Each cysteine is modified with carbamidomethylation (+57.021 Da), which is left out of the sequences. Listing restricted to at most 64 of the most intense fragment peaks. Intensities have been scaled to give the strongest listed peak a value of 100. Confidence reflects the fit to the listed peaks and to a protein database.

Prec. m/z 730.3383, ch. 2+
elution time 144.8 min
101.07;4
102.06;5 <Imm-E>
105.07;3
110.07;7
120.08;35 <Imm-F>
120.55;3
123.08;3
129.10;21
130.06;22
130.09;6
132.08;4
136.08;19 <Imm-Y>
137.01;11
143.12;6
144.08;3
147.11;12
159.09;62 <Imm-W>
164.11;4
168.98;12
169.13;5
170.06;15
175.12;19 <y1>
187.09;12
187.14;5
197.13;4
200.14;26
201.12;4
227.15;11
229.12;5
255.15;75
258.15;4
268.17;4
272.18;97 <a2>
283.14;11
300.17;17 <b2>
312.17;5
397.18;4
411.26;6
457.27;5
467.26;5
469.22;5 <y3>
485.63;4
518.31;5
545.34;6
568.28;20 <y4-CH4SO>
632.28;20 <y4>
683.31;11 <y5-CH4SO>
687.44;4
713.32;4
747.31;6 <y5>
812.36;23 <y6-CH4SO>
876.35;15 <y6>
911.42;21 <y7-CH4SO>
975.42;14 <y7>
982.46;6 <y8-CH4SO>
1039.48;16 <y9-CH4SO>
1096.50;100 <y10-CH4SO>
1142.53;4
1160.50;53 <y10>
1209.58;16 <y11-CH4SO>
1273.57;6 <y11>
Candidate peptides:
#1 WLGGAVEDYFM[Oxidation]R - 99%
Chemical formula: C67H94N16O19S
Mass error: +1.3 ppm
Matched intensity: 62%
Cleavages seen: 8 of 11
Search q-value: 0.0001
From protein: Pre-rRNA-processing protein TSR2 homolog (EGK_20534, G7NRI0)
Residues: 45-56
Order not shown by the fragments: G3-A5, F10-M11

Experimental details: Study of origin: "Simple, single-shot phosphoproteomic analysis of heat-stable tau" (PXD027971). Species in the dataset: Macaca mulatta and Rattus norvegicus. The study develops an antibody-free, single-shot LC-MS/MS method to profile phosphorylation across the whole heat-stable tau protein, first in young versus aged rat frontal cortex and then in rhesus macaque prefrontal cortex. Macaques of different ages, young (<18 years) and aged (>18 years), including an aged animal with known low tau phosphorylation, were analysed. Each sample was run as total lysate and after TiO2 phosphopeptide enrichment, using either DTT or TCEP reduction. Experimental condition: material: dorsolateral prefrontal cortex; time: 15.5 years of age; age group: young; extract: heat-stable fraction, total lysate (unenriched). The proteins were cleaved with trypsin. The spectra were recorded on Q Exactive.